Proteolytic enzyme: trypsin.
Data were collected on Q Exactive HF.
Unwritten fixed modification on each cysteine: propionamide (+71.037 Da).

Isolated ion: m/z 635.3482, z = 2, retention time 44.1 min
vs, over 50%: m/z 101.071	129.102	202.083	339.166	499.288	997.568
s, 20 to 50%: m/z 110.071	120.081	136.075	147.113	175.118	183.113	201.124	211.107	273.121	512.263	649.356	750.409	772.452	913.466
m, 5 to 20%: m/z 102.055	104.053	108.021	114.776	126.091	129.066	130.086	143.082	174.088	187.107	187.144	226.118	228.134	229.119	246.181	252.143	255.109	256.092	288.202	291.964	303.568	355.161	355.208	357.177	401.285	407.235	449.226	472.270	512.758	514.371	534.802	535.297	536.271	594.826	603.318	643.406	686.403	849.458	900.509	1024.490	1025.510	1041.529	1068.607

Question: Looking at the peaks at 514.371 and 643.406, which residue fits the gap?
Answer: The gap is 129.035, which matches glutamate (E), residue mass 129.043.

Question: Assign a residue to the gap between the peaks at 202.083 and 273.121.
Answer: They sit 71.038 apart, and that matches alanine (A) (residue mass 71.037).

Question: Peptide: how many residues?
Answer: Residues: 11.

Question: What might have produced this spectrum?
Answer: NSAPQEELLLR - good, 90%

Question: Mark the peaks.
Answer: 101.071 = imm. Q, 102.055 = imm. E, 174.088 = a2, 175.118 = y1, 202.083 = b2, 255.109 = b3-18, 256.092 = b3-17, 273.121 = b3, 288.202 = y2, 355.161 = internal PQE, 401.285 = y3, 499.288 = y8(2+), 514.371 = y4, 534.802 = y9(2+), 643.406 = y5, 772.452 = y6, 900.509 = y7, 997.568 = y8, 1068.607 = y9

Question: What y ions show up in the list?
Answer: y1, y2, y3, y4, y5, y6, y7, y8 and y9.

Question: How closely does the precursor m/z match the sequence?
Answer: +7.4 ppm, based on a calculated m/z of 635.3435.

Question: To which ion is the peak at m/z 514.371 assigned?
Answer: The m/z 514.371 peak is y4, meaning the last 4 residues (LLLR), charge 1+.

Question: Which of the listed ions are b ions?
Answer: b2 and b3.